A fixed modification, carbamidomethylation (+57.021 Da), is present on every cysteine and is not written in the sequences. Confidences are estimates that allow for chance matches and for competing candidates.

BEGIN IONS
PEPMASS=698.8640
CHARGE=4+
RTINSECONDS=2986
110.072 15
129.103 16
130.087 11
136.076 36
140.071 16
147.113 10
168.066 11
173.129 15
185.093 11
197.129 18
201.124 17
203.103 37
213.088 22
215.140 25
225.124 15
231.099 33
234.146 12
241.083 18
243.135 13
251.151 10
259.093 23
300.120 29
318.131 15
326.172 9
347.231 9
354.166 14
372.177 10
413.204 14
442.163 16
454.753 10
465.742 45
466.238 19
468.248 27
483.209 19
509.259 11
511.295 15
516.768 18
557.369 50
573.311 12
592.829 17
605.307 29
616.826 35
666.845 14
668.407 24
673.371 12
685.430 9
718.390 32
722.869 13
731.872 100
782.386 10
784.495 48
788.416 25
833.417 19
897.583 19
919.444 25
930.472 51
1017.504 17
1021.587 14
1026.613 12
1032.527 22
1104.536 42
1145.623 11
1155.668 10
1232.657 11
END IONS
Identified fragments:
| m/z | ion |
|---|---|
| 147.113 | y1 |
| 468.248 | y4 |
| 605.307 | y5 |
| 718.390 | y6 |
| 833.417 | y7 |
| 930.472 | y8 |
| 465.742 | y8^2 |
| 1017.504 | y9 |
| 509.259 | y9^2 |
| 1104.536 | y10 |
| 231.099 | b2 |
| 318.131 | b3 |
| 454.753 | b8^2 |
| 1021.587 | b9 |
| 511.295 | b9^2 |
| 592.829 | b10^2 |
| 731.872 | b12^2 |
| 788.416 | b13^2 |
| 129.103 | y1-18 |
| 130.087 | y1-17 |
| 213.088 | b2-18 |
| 300.120 | b3-18 |
| 413.204 | b4-18 |
| 722.869 | b12-18^2 |
| 203.103 | a2 |
| 173.129 | internal-SI-28 |
| 185.093 | internal-SP |
| 201.124 | internal-SI |
| 251.151 | internal-IH |
| 326.172 | internal-PDI |
| 442.163 | internal-YYD |
| 110.072 | Imm-H |
| 136.076 | Imm-Y |
Best candidate: TESIIHRALYYDLISSPDIHGTYK (very strong)
Modifications: none
Formula: C127H194N32O39
Theoretical neutral mass: 2791.4181 Da
Error: +3.1 ppm
Matched intensity: 58%
Protein: Pigment epithelium-derived factor (SERPINF1, P36955)
Taxon: Homo sapiens
Measured neutral mass: 2791.427 Da

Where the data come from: In terms of species, the sample is from Homo sapiens. The enzyme used for digestion was trypsin. The technique used to fragment the peptides was HCD.